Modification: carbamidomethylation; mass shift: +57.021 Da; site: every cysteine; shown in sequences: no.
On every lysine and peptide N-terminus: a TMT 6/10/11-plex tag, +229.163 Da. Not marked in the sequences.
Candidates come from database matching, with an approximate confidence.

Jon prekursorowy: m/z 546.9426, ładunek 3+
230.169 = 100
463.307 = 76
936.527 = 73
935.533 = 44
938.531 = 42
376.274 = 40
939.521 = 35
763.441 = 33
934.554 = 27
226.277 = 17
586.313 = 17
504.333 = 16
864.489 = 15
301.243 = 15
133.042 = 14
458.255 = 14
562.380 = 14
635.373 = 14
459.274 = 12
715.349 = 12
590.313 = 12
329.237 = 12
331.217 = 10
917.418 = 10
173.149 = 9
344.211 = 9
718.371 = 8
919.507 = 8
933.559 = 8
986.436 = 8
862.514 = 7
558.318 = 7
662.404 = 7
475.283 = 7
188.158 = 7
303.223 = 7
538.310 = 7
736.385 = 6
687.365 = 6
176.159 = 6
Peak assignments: immonium C(cam) = 133.042, whole tag = 230.169, b1 = 344.211, y1 = 376.274, b2 = 458.255, y2 = 463.307, a3 = 558.318, y3 = 562.380, b3 = 586.313, a4 = 687.365, b4 = 715.349, b6 = 917.418
Peptide matches:
  NNQESDCVSK (99%)
Modified residues: only the fixed ones
Elemental formula: C60[13C]8H113N17[15N]2O25S
Explained intensity: 40%
Backbone bonds with an ion: 8 of 9
Species: Homo sapiens
Residues the ladder does not order: S5-D6

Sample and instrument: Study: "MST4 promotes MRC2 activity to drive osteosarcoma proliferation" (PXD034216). Origin (species): Homo sapiens. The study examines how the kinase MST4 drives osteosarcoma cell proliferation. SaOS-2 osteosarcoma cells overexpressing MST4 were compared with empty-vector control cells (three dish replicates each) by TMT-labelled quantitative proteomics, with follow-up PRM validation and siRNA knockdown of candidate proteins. Sample details: strain: SaOS-2; material: osteosarcoma cells; tmt mix: MST4 overexpression and empty vector control, three replicates each. Cleavage enzyme: trypsin. Fragment spectra were generated by HCD and measured on Orbitrap Fusion.